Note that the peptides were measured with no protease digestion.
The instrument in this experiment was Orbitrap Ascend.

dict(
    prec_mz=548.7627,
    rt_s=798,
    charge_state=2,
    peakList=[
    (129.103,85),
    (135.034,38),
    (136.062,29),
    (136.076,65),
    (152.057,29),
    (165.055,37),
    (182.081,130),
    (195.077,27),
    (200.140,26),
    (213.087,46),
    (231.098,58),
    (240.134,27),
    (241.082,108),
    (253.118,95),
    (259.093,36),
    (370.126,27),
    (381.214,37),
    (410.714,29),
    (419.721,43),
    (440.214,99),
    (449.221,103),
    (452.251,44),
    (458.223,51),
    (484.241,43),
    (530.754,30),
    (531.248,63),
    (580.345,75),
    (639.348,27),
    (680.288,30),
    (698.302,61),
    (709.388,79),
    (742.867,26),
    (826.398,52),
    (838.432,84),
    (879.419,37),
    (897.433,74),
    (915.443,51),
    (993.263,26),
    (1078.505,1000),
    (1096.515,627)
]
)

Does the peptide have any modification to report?
No, none to report.

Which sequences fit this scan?
EEEEKAKAY
Reliability: 0.99

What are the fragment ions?
136.076 = immonium Y; 182.081 = y1; 231.098 = a2; 241.082 = b2-H2O; 253.118 = y2; 259.093 = b2; 370.126 = b3-H2O; 381.214 = y3; 410.714 = y7-H2O++; 419.721 = y7++; 449.221 = b8-H2O++; 452.251 = y4; 458.223 = b8++; 484.241 = y8++; 580.345 = y5; 698.302 = b6-H2O; 709.388 = y6; 826.398 = b7-H2O; 838.432 = y7; 897.433 = b8-H2O; 915.443 = b8; 1096.515 = parent